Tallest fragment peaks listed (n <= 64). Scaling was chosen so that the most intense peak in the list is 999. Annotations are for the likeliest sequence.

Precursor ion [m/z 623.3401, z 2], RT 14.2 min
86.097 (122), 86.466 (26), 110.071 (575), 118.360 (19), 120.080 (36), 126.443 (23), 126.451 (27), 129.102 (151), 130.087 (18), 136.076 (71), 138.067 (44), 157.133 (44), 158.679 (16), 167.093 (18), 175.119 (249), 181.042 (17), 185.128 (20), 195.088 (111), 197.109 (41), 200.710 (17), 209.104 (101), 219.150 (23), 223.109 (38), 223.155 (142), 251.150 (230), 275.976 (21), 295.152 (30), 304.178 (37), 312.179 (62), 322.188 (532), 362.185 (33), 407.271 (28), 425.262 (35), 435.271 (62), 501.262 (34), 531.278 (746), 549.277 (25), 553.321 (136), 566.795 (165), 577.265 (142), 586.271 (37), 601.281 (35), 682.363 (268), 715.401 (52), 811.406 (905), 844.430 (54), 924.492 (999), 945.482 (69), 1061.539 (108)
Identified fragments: 924.492 y7, 811.406 y6, 531.278 y8^2, 110.071 imm(H), 322.188 b3, 682.363 y5, 175.119 y1, 251.150 int(HL), 566.795 y9^2, 223.155 int(HL-28), 553.321 y4, 86.097 imm(L/I), 209.104 int(AH), 312.179 y2, 435.271 b4, 157.133 a2, 304.178 b3-18, 425.262 y3, 295.152 y2-17, 185.128 b2
Ranked matches: {"LAHLEEQLHR": "99%"}
Modified residues: none
Chemical formula: C54H88N18O16
Mass error: +2.5 ppm
Share of listed intensity explained: 80%
Backbone bonds with an ion: 9 of 9
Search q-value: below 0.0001
Source protein: Uncharacterized protein (SMACR_06077, A0A8S8ZRW3)
Protein positions: 511-520
Observed mass: 1244.666 Da

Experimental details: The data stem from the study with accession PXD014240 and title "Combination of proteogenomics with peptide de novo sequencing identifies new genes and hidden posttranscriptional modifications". The sample under study is from Sordaria macrospora. Sample details: strain: R19027 (wild type); genotype: wild type; genome: PRJNA391581; material: mycelium; time: 7 days; medium: BMM liquid medium; method: trypsin digestion, pH 8. Proteins were subjected to digestion with trypsin.